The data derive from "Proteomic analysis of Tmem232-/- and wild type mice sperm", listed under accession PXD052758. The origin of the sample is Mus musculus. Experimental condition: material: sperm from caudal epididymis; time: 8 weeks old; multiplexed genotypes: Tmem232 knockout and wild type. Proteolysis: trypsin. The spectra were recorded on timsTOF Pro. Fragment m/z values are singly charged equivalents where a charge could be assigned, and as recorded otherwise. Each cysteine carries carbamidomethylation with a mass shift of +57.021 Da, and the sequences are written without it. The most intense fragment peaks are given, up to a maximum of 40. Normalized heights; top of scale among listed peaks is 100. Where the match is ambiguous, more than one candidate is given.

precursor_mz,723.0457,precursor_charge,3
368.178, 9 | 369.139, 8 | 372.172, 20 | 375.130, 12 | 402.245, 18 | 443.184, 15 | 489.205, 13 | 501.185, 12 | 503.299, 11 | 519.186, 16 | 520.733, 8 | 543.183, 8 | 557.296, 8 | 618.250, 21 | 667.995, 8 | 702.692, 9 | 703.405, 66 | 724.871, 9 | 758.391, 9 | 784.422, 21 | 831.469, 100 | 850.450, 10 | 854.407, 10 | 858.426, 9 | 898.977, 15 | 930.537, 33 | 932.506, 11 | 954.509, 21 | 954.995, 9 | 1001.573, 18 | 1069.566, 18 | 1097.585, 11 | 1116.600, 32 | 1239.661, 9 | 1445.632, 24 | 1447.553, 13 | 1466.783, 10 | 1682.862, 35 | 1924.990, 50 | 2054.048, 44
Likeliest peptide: IEELN(deam)TQVAVHSEQIQISK
Certainty: 0.90
Other possibilities: IEELNTQVAVHSEQIQISK selected as M+1 0.10
Chemical formula: C93H155N25O34
Calculated mass: 2166.1168 Da
Explained intensity: 28%
Bond coverage: 9 of 18
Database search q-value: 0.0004
From protein: Keratin, type I cytoskeletal 19 (Krt19, P19001)
Precursor neutral mass: 2166.115 Da
Order taken from the database: Q7-V8, A9-V10, S12-K19
Interpreted peaks (first sequence): 932.506 [y8], 1069.566 [y9 +H], 1239.661 [y11 +AV], 1466.783 [y13 +QV], 784.422 [y14++ +T], 1682.862 [y15 +N(deam)], 1924.990 [y17 +EL], 2054.048 [y18 +E], 372.172 [b3 +IEE]